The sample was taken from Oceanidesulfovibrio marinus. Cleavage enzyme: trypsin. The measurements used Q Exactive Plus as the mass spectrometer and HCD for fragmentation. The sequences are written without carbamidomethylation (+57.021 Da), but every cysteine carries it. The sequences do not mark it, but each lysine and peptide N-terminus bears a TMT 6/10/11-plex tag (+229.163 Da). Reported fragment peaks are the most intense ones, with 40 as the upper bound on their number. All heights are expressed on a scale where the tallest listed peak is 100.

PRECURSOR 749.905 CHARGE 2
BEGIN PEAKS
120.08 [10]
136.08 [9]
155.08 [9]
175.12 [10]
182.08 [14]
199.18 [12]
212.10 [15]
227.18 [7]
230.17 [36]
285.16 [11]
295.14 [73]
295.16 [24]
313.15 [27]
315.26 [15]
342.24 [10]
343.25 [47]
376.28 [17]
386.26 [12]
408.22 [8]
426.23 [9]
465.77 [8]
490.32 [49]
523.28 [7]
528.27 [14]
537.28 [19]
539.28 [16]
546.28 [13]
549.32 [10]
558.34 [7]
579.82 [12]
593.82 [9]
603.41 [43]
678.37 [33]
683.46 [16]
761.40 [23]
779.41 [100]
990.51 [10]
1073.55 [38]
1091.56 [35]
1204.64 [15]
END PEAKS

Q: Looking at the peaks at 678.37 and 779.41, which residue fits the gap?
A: A gap of 101.04 fits threonine (T), residue mass 101.05.

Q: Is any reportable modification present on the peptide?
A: Nope.

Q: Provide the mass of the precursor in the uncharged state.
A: Applying (m/z − 1.00728) × 2 yields 1497.795 Da.

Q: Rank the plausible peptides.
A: GVYETPGGTLLY [high]

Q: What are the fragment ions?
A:
- 182.08: y1 +Y
- 295.16: y2 +L
- 386.26: b2 +GV
- 549.32: b3 +Y
- 678.37: b4 +E
- 779.41: b5 +T
- 990.51: b8 +PGG
- 1091.56: b9 +T
- 1204.64: b10 +L
- 761.40: b5-H2O
- 1073.55: b9-H2O
- 212.10: PGG internal
- 313.15: TPGG internal
- 426.23: PGGTL internal
- 136.08: Imm-Y
- 230.17: cleaved tag

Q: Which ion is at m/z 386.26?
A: m/z 386.26 = b2; the first 2 residues (GV), charge 1+.

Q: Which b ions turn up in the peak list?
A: b2, b3, b4, b5, b8, b9 and b10.

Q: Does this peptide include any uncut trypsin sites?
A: None.

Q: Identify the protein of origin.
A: Argininosuccinate synthase (argG, A0A6P1ZFM9), residues 272 to 283.